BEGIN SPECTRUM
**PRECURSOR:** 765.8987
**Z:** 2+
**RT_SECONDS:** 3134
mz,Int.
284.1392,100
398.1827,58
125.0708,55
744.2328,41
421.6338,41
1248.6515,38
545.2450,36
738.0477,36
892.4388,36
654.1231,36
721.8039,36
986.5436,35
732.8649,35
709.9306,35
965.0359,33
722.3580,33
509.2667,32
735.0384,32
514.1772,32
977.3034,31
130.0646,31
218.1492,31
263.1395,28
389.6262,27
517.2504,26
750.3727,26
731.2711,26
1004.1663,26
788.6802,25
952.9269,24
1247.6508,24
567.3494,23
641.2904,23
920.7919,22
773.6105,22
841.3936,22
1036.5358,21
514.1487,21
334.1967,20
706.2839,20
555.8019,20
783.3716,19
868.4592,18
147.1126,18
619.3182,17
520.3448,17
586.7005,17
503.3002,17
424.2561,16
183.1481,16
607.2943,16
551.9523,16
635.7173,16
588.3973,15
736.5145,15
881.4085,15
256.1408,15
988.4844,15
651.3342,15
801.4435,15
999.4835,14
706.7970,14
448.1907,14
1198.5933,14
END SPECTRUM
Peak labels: 147.1126 is y1, 986.5436 is y8, 1247.6508 is y10, 284.1392 is b2, 398.1827 is b3, 545.2450 is b4, 868.4592 is b7, 1198.5933 is b10, 256.1408 is a2, 517.2504 is a4
Peptide: PWNFPLLMQAWK (98%)
Chemical formula: C76H107N17O15S
Monoisotopic mass: 1529.7853 Da
Precursor mass error: -1.6 ppm
Intensity explained: 20%
Bonds covered: 6 of 11
Protein: Aldehyde dehydrogenase, mitochondrial (ALDH2, P05091)
Position in protein: 184-195
Organism: Homo sapiens
Observed mass: 1529.783 Da
Order not shown by the fragments: P1-W2, P5-L7, M8-A10

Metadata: Derived from Homo sapiens. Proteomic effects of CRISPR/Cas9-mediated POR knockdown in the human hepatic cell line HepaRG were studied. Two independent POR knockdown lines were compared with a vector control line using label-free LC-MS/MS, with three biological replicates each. Recorded for this sample: strain: HepaRG; material: differentiated HepaRG cells; genotype: vector control. The protease used was trypsin. Recorded on 6550 iFunnel Q-TOF LC/MS.